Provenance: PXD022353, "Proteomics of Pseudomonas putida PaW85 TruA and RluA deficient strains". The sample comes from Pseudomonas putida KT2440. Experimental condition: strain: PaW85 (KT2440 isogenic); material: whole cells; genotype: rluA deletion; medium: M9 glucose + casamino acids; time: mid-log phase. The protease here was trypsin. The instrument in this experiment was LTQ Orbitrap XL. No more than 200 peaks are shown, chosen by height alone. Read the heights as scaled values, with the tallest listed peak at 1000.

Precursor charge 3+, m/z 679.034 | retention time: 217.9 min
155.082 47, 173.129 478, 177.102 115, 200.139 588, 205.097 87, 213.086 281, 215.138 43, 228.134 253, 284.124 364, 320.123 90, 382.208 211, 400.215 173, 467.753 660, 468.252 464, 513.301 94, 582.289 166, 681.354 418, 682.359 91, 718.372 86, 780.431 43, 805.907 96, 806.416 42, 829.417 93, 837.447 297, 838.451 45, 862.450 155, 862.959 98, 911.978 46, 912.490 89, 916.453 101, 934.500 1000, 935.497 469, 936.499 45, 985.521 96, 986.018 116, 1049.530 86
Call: NITAILGVGFDPGVVNSYAK
Reliability: good
Modifications: none | Molecular formula: C93H147N23O28 | Share of listed intensity explained: 76% | Bonds covered: 9 of 19 | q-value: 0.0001 | Stretches of unproven order: N1-I2, T3-A4, L6-F10, N16-K20
Assignments: y5 = 582.289, y6 = 681.354, y7 = 780.431, y8 = 837.447, y9 = 934.500, y9^2 = 467.753, y10 = 1049.530, b2 = 228.134, b4 = 400.215, b5 = 513.301, b4-H2O = 382.208, a2 = 200.139, internal-PG = 155.082, internal-GF-CO = 177.102, internal-GF = 205.097, internal-DP = 213.086, internal-IT = 215.138, internal-GFD = 320.123, y9^2+i = 468.252, y6+i = 682.359, y8+i = 838.451, y9+i = 935.497, y9+2i = 936.499